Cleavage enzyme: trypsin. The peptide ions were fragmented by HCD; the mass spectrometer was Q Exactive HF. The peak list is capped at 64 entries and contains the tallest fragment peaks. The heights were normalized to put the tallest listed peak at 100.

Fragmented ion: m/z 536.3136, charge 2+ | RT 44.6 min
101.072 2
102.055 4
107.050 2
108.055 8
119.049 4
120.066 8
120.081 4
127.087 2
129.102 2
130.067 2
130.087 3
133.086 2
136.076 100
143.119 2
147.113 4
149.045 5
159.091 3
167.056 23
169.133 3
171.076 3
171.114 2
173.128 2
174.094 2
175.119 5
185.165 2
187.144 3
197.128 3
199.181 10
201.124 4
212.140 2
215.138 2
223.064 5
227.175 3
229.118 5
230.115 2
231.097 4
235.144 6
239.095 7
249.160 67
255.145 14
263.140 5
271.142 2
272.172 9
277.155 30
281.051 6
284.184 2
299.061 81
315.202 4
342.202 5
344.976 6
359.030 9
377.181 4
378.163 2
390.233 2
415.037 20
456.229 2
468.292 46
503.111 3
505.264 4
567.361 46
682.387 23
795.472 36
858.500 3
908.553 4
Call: YLLDVPVPR (confident, 99%)
Modifications: none; Calculated monoisotopic mass: 1070.6124 Da; Mass error: +0.2 ppm; Explained intensity: 61%; Bonds covered: 7 of 8; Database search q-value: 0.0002; Observed mass: 1070.613 Da; Residues whose order the peaks leave open: P6-V7
Fragment annotation:
m/z 136.08: Imm-Y
m/z 169.13: internal-VP-28
m/z 175.12: y1
m/z 197.13: internal-VP
m/z 199.18: internal-LL-28
m/z 201.12: internal-LD-28
m/z 227.18: internal-LL
m/z 229.12: internal-LD
m/z 249.16: a2
m/z 255.15: y2-17
m/z 272.17: y2
m/z 277.16: b2
m/z 284.18: y5(2+)
m/z 342.20: internal-LLD
m/z 468.29: y4
m/z 505.26: b4
m/z 567.36: y5
m/z 682.39: y6
m/z 795.47: y7
m/z 908.55: y8